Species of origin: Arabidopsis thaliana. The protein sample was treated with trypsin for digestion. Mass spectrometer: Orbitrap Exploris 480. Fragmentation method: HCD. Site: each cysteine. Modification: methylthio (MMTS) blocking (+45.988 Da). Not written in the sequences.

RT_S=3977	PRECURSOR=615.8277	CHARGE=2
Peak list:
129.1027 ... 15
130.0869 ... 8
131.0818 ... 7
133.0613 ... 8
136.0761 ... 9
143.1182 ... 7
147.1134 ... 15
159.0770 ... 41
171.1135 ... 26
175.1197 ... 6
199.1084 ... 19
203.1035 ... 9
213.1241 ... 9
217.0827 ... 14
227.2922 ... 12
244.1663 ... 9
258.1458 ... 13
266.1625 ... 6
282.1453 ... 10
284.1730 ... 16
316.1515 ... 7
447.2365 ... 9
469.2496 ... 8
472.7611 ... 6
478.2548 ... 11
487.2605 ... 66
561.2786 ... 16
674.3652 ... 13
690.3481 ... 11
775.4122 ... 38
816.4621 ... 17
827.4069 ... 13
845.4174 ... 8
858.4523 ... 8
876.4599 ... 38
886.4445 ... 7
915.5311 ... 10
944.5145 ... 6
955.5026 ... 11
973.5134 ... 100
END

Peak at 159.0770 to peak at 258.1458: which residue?
A difference of 99.0688 is observed; it matches valine (V), residue mass 99.0684.

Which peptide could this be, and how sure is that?
TGVPTTINYHK - almost certain, 99%

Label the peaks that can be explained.
y1-H2O	129.1027
y1-NH3	130.0869
a2	131.0818
Y immonium	136.0761
y1	147.1134
b2	159.0770
PT-CO internal	171.1135
PT internal	199.1084
TT internal	203.1035
b3	258.1458
y2-H2O	266.1625
y2	284.1730
y3	447.2365
y8-H2O 2+	478.2548
y8 2+	487.2605
y4	561.2786
y5	674.3652
PTTINY internal	690.3481
y6	775.4122
y7-H2O	858.4523
y7	876.4599
y8-H2O	955.5026
y8	973.5134

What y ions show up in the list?
y1, y2, y3, y4, y5, y6, y7 and y8.

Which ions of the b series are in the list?
b2 and b3.

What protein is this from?
Biotin carboxylase, chloroplastic (CAC2, O04983), residues 485 to 495 (shared; other genes: 4).